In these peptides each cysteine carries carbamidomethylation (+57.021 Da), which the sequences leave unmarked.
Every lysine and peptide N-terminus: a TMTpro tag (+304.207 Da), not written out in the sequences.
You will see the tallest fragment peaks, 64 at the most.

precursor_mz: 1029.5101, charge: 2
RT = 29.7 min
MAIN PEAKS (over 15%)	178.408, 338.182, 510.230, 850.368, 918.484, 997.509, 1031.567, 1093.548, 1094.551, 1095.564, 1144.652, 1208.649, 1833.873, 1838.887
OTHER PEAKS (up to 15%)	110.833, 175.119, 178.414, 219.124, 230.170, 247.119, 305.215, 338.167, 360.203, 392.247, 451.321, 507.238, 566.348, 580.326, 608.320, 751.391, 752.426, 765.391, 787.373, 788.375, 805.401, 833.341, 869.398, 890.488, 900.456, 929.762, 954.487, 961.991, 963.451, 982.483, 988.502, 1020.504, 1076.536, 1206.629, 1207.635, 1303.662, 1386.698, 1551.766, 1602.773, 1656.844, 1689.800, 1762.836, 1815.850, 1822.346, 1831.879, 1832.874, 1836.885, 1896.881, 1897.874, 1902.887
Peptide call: SSEM[Oxidation]NILIPQDGDYR (99%)
Elemental formula: C81[13C]7H141N21[15N]2O31S | Error: -0.2 ppm | Measured neutral mass: 2057.006 Da | Order not shown by the fragments: S2-E3, P9-D11, G12-D13
Fragment matches: y1 +R at 175.119; y2 +Y at 338.182; y4 +GD at 510.230; y7 +PQD at 850.368; y8 +I at 963.451; y9 +L at 1076.536; y11 +NI at 1303.662; b1 +S at 392.247; b3 +SE at 608.320; b5 +M[Oxidation]N at 869.398; b6 +I at 982.483; b7 +L at 1095.564; b8 +I at 1208.649; y7-NH3 at 833.341; y12-CH4SO at 1386.698; y14-CH4SO at 1602.773; b5-CH4SO at 805.401; b6-CH4SO at 918.484; b7-CH4SO at 1031.567; b8-CH4SO at 1144.652; b13-CH4SO at 1656.844; a3 at 580.326; a6 at 954.487; precursor-CH4SO++ at 997.509; precursor-H2O++ at 1020.504; tag ion at 305.215

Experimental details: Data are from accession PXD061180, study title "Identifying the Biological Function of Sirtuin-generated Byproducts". Sample source (organism): Homo sapiens. Experimental condition: strain: HCT116; material: cell lysate; extract: soluble fraction after 48-58 °C heat gradient; multiplexed treatments: water control, O-acetyl-ADP-ribose, ADP-ribose, nicotinamide, NAD, AMP (1 mM each). The peptides come from proteins digested with trypsin. Peptides were fragmented with HCD and the spectra were recorded on Orbitrap Fusion Lumos.